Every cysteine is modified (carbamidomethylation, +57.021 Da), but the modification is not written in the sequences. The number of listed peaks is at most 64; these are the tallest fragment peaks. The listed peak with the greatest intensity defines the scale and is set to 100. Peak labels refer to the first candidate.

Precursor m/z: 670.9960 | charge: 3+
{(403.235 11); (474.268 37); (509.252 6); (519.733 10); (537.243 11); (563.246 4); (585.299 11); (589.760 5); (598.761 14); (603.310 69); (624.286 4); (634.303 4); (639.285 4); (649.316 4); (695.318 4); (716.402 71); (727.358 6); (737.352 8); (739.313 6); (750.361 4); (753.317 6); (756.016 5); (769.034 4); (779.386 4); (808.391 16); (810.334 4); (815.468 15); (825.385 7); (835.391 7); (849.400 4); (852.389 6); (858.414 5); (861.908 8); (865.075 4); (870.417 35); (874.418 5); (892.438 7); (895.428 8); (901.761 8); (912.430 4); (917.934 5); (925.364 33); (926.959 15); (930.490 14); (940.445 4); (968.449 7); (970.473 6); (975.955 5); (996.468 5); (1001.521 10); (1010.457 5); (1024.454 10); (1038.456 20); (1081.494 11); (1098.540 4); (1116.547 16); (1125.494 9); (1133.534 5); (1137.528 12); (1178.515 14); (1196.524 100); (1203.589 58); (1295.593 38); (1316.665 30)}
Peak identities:
403.24	y3
474.27	y4
603.31	y5
716.40	y6
815.47	y7
930.49	y8
1001.52	y9
1116.55	y10
1203.59	y11
1316.67	y12
727.36	y13^2
870.42	y16^2
926.96	y17^2
970.47	y18^2
695.32	b7
808.39	b8
895.43	b9
1010.46	b10
1081.49	b11
1196.52	b12
598.76	b12^2
1295.59	b13
585.30	y5-H2O
1098.54	y10-H2O
861.91	y16-NH3^2
1178.52	b12-H2O
589.76	b12-H2O^2
639.29	b13-H2O^2
Top candidate: ASIGDNHLSDADVLEAIDR
Reliability: 0.99
Other possibilities: none in contention
PTMs: none
Molecular formula: C83H135N25O33
Backbone bonds with an ion: 14 of 18
Protein match: Putative 3'(2'),5'-bisphosphate nucleotidase, mitochondrial (At4g05090, Q9M0Y6)

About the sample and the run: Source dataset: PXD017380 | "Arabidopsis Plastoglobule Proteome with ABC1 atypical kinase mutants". The origin of the sample is Arabidopsis thaliana. Proteins were proteolysed with trypsin. The data come from Q Exactive.